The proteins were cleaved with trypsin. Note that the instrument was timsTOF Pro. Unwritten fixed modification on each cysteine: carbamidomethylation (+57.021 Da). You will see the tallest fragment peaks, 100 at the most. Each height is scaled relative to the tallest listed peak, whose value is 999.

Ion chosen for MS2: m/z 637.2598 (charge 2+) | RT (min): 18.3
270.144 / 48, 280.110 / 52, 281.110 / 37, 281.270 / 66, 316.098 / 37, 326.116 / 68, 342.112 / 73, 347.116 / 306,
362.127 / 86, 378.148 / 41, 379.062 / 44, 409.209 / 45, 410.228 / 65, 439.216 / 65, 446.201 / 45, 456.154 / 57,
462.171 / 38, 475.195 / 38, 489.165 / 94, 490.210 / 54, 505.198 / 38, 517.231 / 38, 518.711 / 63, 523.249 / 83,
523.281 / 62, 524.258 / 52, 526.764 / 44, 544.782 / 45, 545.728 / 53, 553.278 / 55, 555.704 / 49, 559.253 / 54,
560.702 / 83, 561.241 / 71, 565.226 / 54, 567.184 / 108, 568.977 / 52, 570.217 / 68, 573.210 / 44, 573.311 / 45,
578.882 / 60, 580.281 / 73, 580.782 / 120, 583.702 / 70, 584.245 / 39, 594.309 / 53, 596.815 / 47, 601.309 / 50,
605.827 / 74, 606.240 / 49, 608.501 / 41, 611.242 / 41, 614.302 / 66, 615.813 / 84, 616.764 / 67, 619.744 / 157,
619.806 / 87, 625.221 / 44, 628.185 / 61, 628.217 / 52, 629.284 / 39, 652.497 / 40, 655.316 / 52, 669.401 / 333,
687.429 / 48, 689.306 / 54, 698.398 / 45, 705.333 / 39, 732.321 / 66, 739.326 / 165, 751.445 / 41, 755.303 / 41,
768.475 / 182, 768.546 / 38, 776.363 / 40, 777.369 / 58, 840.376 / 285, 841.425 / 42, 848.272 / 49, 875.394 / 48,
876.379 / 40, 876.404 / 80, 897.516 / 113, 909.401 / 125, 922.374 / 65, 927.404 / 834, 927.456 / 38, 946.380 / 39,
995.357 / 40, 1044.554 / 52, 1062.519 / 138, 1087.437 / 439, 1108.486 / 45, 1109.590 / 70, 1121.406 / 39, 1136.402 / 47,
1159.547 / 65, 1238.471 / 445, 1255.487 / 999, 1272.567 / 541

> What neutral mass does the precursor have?
1272.505 Da, the result of (m/z minus 1.00728) times 2.

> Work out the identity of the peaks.
y3 (409.209) | y4 (523.249) | y6 (739.326) | y7 (840.376) | y8 (927.404) | y9 (1087.437) | b2 (347.116) | y8-18 (909.401) | b8-17 (995.357)

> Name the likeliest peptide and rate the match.
WCSTTDNFDK
Assignment confidence: almost certain